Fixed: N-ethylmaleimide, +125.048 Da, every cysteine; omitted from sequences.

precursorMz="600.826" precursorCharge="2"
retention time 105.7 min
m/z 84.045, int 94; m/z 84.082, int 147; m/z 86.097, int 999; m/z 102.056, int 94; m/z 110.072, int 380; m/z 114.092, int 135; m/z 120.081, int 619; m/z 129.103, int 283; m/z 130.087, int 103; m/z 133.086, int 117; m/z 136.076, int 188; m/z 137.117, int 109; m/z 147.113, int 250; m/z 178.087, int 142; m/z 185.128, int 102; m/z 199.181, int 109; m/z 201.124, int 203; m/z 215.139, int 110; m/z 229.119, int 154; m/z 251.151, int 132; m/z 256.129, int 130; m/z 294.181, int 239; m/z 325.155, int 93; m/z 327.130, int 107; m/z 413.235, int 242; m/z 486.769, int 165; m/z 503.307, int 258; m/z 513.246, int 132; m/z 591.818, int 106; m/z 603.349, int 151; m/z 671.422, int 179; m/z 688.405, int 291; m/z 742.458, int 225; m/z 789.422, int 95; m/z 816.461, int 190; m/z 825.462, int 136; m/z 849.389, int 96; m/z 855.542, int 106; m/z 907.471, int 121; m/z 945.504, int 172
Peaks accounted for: 147.113 is y1 | 294.181 is y2 | 688.405 is y6 | 825.462 is y7 | 413.235 is y7++ | 486.769 is y8++ | 229.119 is b2 | 513.246 is b4 | 907.471 is b8 | 129.103 is y1-H2O | 130.087 is y1-NH3 | 201.124 is a2 | 591.818 is precursor-H2O++ | 84.082 is immonium K-NH3 | 86.097 is immonium L/I | 110.072 is immonium H | 120.081 is immonium F
Match: DLFHSPPIFK
Certainty: 0.99
Close rivals: n/a
Elemental formula: C59H85N13O14
Calculated monoisotopic mass: 1199.6339 Da
Organism: Drosophila melanogaster
Precursor neutral mass: 1199.637 Da
Order not fixed by the main ion series: D1-L2, S5-I8

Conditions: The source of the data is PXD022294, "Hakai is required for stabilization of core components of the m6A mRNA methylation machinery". Sample organism: Drosophila melanogaster. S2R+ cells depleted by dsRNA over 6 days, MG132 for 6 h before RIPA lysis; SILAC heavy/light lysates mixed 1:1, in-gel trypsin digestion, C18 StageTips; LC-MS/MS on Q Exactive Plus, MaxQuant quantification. Sample details: strain: S2R+; material: cells; silac mix: Hakai knockdown (heavy) vs lacZ control knockdown (light), forward. Enzyme: trypsin. The mass spectrometer used was Q Exactive Plus, with HCD as the fragmentation method.